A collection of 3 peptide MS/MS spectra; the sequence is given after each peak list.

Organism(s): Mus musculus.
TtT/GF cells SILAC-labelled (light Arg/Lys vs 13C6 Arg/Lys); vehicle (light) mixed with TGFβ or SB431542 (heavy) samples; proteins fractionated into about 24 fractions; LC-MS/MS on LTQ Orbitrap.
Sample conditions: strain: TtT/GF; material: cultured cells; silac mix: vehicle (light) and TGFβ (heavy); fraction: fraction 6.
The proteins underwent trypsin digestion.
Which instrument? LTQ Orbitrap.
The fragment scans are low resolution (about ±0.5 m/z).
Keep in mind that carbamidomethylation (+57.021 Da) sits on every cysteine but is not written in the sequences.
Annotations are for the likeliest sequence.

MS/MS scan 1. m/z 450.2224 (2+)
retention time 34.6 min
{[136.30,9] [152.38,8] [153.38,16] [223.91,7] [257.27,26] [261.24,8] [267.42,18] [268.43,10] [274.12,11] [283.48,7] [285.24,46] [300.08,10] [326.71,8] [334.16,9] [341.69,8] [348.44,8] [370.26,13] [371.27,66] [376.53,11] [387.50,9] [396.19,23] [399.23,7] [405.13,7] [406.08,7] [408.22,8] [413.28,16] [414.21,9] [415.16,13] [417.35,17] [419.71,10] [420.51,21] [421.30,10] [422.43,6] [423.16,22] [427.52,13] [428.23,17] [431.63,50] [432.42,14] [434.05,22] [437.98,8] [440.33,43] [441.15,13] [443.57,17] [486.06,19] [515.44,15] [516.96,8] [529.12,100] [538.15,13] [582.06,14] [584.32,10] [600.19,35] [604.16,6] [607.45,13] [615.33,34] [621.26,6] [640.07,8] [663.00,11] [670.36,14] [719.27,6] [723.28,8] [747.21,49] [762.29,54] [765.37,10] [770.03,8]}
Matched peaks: 285.24 (b2), 300.08 (y2), 371.27 (y3), 396.19 (b3-H2O), 486.06 (y4), 529.12 (b4), 600.19 (b5), 615.33 (y5), 719.27 (a6), 747.21 (b6), 762.29 (y6)
Candidates:
* HFEDAFK[Label:13C(6)] 0.99
Order not shown by the fragments: none

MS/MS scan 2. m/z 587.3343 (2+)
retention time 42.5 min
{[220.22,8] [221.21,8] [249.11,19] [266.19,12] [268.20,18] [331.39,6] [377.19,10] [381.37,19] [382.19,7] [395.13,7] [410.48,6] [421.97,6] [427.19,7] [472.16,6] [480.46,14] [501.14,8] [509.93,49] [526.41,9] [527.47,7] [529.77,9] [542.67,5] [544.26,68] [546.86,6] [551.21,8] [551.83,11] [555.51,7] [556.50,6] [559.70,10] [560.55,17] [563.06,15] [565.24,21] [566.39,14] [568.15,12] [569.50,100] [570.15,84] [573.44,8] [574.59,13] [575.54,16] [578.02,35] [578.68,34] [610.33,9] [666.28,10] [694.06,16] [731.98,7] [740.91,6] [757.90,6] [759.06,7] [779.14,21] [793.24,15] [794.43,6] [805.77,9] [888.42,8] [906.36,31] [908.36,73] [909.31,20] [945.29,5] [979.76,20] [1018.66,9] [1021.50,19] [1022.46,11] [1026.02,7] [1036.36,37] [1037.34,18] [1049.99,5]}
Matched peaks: 249.11 (b2-NH3), 266.19 (b2), 268.20 (y2), 377.19 (b3-H2O), 395.13 (b3), 563.06 (b5-H2O), 578.02 (parent-H2O^2), 694.06 (b6), 779.14 (y7), 793.24 (b7), 794.43 (b7 M+1), 888.42 (b8-H2O), 906.36 (b8), 908.36 (y8), 909.31 (y8 M+1), 1021.50 (b9), 1022.46 (b9 M+1), 1036.36 (y9), 1037.34 (y9 M+1)
Candidates:
* HQESVLVLDK[Label:13C(6)] 0.99
Order not shown by the fragments: S4-L6

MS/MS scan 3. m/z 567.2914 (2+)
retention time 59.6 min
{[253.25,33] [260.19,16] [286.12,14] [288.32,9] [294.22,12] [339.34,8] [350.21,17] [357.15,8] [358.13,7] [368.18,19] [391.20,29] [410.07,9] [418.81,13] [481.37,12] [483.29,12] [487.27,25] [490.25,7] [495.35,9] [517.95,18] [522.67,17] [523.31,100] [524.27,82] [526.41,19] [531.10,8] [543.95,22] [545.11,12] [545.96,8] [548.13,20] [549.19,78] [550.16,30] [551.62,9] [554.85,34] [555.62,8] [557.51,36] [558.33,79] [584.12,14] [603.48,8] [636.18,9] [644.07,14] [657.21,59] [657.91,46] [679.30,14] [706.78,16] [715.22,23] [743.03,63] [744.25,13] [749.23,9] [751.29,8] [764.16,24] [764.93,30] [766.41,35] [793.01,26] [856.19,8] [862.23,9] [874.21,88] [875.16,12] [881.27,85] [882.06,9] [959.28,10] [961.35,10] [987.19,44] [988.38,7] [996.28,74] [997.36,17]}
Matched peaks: 260.19 (y2), 368.18 (b3), 391.20 (y3), 490.25 (y4), 531.10 (b4), 558.33 (parent-H2O^2), 603.48 (y5), 644.07 (b5), 743.03 (b6), 749.23 (y6-NH3), 766.41 (y6), 856.19 (b7-H2O), 874.21 (b7), 875.16 (b7 M+1), 881.27 (y7), 987.19 (b8), 988.38 (b8 M+1), 996.28 (y8), 997.36 (y8 M+1)
Candidates:
* HDDYLVMLK 0.90
Order not shown by the fragments: none